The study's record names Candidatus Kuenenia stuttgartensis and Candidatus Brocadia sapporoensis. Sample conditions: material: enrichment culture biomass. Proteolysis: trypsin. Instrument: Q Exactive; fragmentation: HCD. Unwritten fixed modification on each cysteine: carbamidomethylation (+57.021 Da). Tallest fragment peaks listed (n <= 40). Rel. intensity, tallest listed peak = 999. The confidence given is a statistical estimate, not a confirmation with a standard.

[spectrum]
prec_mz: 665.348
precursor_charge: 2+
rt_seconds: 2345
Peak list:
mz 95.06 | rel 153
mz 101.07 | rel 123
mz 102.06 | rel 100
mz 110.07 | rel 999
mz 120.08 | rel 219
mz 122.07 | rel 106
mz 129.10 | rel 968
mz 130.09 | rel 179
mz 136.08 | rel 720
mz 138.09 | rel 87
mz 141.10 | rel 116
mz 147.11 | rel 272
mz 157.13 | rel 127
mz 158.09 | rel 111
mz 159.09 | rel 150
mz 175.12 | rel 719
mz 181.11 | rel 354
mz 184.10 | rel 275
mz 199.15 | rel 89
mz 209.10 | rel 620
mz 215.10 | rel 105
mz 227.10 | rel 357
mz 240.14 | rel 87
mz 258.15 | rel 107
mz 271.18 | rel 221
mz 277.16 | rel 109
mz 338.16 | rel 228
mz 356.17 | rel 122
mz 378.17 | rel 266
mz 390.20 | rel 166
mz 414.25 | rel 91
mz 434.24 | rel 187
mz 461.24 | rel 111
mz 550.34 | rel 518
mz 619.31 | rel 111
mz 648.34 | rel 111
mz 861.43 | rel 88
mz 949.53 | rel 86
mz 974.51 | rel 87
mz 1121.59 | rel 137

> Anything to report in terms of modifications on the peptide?
No, nothing to report.

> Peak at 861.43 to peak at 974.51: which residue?
The peaks are 113.08 apart, matching leucine or isoleucine (L/I) with residue mass 113.08.

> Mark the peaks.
{"102.06": "imm E", "110.07": "imm H", "120.08": "imm F", "129.10": "y1-H2O", "130.09": "y1-NH3", "147.11": "y1", "181.11": "a2", "209.10": "b2", "258.15": "y2-H2O", "338.16": "b3-H2O", "356.17": "b3", "390.20": "y4", "461.24": "y5", "619.31": "y7", "861.43": "y9", "974.51": "y10", "1121.59": "y11"}

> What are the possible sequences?
HAFLLESAAGGEK [99%]

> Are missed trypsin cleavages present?
No.

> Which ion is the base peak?
The m/z 110.07 peak is imm H, meaning the immonium ion of histidine.